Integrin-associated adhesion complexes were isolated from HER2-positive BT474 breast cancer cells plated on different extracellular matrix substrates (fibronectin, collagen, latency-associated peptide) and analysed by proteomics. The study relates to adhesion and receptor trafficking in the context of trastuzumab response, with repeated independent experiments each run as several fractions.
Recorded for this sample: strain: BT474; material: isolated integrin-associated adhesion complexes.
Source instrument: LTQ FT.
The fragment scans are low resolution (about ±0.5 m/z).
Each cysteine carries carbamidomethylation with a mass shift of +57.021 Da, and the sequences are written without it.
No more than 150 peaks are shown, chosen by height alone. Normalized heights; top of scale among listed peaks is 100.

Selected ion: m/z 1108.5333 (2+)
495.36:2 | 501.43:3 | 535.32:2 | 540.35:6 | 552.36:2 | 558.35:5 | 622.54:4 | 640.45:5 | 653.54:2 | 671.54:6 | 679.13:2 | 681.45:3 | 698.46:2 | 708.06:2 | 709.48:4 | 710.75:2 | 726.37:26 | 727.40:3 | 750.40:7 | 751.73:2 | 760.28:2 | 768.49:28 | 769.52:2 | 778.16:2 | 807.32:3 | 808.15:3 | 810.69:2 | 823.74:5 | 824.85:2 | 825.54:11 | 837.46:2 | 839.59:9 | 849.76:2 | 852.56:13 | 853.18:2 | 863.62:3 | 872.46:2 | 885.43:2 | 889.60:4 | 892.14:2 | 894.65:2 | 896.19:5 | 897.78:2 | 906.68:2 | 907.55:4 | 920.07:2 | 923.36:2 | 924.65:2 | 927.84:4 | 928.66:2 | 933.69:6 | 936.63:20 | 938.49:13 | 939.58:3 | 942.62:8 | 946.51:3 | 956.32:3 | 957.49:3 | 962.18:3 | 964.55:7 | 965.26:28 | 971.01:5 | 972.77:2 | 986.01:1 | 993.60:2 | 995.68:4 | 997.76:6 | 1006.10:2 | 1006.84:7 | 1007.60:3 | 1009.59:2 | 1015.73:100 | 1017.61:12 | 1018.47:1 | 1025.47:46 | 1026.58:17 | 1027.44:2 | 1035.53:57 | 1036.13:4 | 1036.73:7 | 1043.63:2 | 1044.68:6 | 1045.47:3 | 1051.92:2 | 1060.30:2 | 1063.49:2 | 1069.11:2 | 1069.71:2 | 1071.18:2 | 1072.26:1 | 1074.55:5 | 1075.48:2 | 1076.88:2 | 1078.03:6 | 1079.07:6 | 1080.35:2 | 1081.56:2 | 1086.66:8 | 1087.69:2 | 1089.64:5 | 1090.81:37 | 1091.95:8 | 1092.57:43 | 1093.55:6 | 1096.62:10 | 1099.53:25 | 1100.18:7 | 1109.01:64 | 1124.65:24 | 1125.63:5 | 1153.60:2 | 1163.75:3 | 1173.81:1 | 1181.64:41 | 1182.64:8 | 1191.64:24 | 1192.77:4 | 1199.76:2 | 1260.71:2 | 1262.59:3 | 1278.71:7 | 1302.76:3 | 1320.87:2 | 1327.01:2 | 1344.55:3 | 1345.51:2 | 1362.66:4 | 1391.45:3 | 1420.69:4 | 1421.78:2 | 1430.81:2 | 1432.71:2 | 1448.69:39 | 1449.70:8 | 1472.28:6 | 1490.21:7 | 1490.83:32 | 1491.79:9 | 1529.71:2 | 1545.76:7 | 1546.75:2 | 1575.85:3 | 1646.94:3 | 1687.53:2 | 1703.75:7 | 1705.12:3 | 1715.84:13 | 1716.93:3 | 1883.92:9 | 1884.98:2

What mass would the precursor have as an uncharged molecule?
The calculation (m/z − 1.00728) × 2 returns 2215.052 Da.

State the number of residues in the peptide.
A total of 24 residues.

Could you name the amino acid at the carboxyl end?
That is lysine (K).

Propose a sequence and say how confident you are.
GETGPAGRP(+15.99)GEVGPP(+15.99)GPP(+15.99)GPAGEK
Certainty: 0.95
Alternative assignments: none

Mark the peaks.
501.43 y(5) | 540.35 y(6)-H2O | 552.36 b(7)-H2O | 558.35 y(6) | 698.46 a(8) | 709.48 b(8)-NH3 | 726.37 b(8) | 727.40 b(8)+i | 750.40 y(8)-H2O | 768.49 y(8) | 769.52 y(8)+i | 825.54 y(9) | 839.59 b(9) | 852.56 y(18)^2 | 936.63 y(20)^2 | 938.49 y(10) | 939.58 y(10)+i | 965.26 y(21)^2 | 1015.73 y(22)^2 | 1017.61 y(11)-H2O | 1025.47 b(11) | 1026.58 b(11)+i | 1035.53 y(11) | 1074.55 y(12)-H2O | 1092.57 y(12) | 1093.55 y(12)+i | 1096.62 a(12) | 1099.53 prec-H2O^2 | 1124.65 b(12) | 1125.63 b(12)+i | 1181.64 b(13) | 1182.64 b(13)+i | 1191.64 y(13) | 1192.77 y(13)+i | 1278.71 b(14) | 1302.76 y(14)-H2O | 1420.69 a(16) | 1448.69 b(16) | 1449.70 b(16)+i | 1490.83 y(16) | 1491.79 y(16)+i | 1545.76 b(17) | 1546.75 b(17)+i | 1646.94 y(17) | 1715.84 b(19) | 1716.93 b(19)+i | 1883.92 b(21) | 1884.98 b(21)+i

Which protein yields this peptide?
Collagen alpha-1(I) chain (COL1A1, P02452), residues 911 to 934.